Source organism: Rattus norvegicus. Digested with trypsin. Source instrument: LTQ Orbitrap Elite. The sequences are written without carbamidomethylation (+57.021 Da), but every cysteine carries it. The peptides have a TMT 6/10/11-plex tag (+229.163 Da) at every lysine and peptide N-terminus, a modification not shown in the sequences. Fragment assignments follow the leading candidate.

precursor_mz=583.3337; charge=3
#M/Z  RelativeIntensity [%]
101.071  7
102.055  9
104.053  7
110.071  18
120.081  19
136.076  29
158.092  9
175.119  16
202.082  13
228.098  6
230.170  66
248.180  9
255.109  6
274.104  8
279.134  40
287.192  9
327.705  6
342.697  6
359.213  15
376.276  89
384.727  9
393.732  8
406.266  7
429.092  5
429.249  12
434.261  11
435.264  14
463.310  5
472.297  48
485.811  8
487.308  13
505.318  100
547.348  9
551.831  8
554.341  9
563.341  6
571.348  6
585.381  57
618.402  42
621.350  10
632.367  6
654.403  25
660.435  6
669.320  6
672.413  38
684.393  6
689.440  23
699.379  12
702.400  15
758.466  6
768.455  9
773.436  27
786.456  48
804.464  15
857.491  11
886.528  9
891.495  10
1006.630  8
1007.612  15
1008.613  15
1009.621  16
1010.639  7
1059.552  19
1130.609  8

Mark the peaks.
| m/z | ion |
|---|---|
| 376.276 | y1 |
| 505.318 | y2 |
| 618.402 | y3 |
| 689.440 | y4 |
| 804.464 | y5 |
| 891.495 | y6 |
| 359.213 | b1 |
| 472.297 | b2 |
| 585.381 | b3 |
| 672.413 | b4 |
| 786.456 | b5 |
| 857.491 | b6 |
| 1059.552 | b8 |
| 487.308 | y2-H2O |
| 393.732 | y5-H2O++ |
| 654.403 | b4-H2O |
| 758.466 | a5 |
| 202.082 | int SN |
| 274.104 | int ASD |
| 102.055 | Imm-E |
| 230.170 | cleaved tag |

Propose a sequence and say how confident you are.
ELISNASDALEK
P(correct): 0.99

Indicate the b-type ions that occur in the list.
b1, b2, b3, b4, b5, b6 and b8.

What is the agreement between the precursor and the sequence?
With a calculated m/z of 583.3329, the error comes to +1.3 ppm.

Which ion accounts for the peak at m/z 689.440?
The m/z 689.440 peak is y4, meaning the last 4 residues (ALEK), charge 1+.